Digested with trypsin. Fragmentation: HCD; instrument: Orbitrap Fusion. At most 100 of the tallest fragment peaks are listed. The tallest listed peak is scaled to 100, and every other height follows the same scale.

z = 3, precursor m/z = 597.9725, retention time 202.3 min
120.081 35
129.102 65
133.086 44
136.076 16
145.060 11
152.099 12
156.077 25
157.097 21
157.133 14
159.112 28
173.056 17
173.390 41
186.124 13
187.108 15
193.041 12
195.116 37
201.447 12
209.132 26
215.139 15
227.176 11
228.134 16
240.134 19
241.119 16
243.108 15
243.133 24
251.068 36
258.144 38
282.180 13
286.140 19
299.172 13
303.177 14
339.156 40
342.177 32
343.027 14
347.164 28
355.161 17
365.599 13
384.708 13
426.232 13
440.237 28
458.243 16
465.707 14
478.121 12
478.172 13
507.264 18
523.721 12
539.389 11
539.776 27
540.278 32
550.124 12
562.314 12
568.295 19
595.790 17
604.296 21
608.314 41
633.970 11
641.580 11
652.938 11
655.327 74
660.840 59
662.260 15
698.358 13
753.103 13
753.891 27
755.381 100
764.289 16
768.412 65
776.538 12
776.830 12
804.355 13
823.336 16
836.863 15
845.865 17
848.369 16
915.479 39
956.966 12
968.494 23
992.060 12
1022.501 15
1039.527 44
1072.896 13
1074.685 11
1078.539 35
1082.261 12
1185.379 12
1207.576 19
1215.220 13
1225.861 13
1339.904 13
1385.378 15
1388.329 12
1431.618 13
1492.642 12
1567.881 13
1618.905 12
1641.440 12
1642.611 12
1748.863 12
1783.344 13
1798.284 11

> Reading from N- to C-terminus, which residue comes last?
That is arginine (R).

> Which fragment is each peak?
303.177 = y3 +GAR, 440.237 = y4 +H, 568.295 = y5 +Q, 655.327 = y6 +S, 768.412 = y7 +I, 384.708 = y7^2, 915.479 = y8 +F, 458.243 = y8^2, 1078.539 = y9 +Y, 539.776 = y9^2, 1207.576 = y10 +E, 604.296 = y10^2, 660.840 = y11^2 +L, 753.891 = y13^2 +SV, 173.056 = b2 +DG, 286.140 = b3 +L, 355.161 = b4-H2O, 145.060 = a2, 258.144 = a3, 120.081 = immonium F, 136.076 = immonium Y, 540.278 = y9^2 iso1

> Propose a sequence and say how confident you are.
DGLSVLEYFISQHGAR
How sure: near certain, 99%

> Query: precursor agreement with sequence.
A theoretical m/z of 597.9723 puts the error at +0.3 ppm.

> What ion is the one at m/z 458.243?
The identity of the m/z 458.243 peak is y8^2: the last 8 residues (FISQHGAR), charge 2+.